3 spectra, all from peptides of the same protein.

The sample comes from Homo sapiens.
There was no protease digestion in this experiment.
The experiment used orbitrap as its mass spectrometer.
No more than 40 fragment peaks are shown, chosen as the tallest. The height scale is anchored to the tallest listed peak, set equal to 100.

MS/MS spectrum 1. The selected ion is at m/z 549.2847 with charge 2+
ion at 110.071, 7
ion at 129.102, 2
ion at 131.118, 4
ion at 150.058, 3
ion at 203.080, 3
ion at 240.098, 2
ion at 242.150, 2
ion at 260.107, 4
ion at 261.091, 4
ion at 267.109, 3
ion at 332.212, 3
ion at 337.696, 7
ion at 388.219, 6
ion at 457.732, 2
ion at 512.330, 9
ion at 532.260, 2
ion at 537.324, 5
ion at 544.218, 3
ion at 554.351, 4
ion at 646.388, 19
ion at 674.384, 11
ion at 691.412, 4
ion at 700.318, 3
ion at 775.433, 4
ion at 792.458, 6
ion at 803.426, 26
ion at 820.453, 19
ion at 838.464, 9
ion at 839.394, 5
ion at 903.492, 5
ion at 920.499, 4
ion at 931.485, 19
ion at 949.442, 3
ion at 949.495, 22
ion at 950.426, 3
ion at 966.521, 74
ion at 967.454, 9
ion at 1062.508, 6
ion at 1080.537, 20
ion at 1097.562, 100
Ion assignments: 110.071 = Imm-H, 150.058 = y1, 242.150 = b2, 260.107 = y2-H2O, 261.091 = y2-NH3, 337.696 = b5-NH3++, 537.324 = b4-NH3, 544.218 = y4, 554.351 = b4, 674.384 = b5-NH3, 691.412 = b5, 700.318 = y5, 792.458 = a6, 803.426 = b6-NH3, 820.453 = b6, 839.394 = y6-NH3, 931.485 = b7-NH3, 967.454 = y7-NH3, 1097.562 = precursor
Putative peptide: LQRRHEQM
P(correct): 0.99

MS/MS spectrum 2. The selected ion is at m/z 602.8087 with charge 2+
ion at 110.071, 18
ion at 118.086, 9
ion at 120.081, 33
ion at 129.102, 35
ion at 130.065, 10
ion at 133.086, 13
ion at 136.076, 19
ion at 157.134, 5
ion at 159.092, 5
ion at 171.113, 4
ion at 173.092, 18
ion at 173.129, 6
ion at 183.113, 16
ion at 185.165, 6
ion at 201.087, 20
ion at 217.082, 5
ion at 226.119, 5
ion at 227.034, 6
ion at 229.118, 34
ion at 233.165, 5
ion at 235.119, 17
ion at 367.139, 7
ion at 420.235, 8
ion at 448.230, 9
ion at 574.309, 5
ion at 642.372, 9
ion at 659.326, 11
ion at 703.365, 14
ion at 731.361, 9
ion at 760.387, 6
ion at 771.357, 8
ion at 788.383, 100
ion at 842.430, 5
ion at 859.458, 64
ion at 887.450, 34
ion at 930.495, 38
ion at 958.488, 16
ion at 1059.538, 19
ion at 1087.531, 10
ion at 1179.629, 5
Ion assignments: 118.086 = y1, 136.076 = Imm-Y, 159.092 = Imm-W, 229.118 = y2-H2O, 420.235 = a3, 448.230 = b3, 703.365 = a5, 731.361 = b5, 760.387 = a6, 771.357 = b6-NH3, 788.383 = b6, 859.458 = a7, 887.450 = b7, 930.495 = a8, 958.488 = b8, 1059.538 = a9, 1087.531 = b9
Putative peptide: RQYPWGVAEV
P(correct): 0.99

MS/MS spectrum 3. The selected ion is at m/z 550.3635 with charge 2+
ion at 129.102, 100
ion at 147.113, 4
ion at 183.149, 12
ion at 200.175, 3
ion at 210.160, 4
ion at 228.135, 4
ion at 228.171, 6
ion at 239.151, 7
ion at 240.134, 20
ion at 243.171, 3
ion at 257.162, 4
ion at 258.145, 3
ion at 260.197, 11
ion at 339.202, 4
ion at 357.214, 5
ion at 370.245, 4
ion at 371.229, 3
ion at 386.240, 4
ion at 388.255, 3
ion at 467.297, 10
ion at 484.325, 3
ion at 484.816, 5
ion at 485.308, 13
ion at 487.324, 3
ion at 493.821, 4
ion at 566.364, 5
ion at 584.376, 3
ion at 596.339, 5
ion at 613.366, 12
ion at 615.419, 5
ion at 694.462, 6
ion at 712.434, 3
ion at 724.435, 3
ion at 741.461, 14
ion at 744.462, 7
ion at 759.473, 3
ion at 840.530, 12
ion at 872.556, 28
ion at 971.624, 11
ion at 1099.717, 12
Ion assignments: 200.175 = a2, 210.160 = b2-H2O, 228.171 = b2, 243.171 = y2-NH3, 260.197 = y2, 339.202 = int(VKE-H2O), 357.214 = int(VKE), 370.245 = y3-H2O, 371.229 = y3-NH3, 386.240 = int(KEK), 388.255 = y3, 467.297 = b4-H2O, 484.325 = int(KVQK), 484.816 = b8++, 485.308 = b4, 487.324 = y4, 615.419 = y5, 694.462 = b6-H2O, 744.462 = y6, 840.530 = b7, 872.556 = y7, 971.624 = y8, 1099.717 = precursor
Putative peptide: KVKEKVQKL
P(correct): 0.99

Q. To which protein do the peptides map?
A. Septin-7 (SEPTIN7, Q16181).

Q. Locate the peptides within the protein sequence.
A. RQYPWGVAEV (265-274), KVKEKVQKL (364-372), LQRRHEQM (379-386).

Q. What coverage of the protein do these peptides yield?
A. In residues: 27 of 437, or 6%.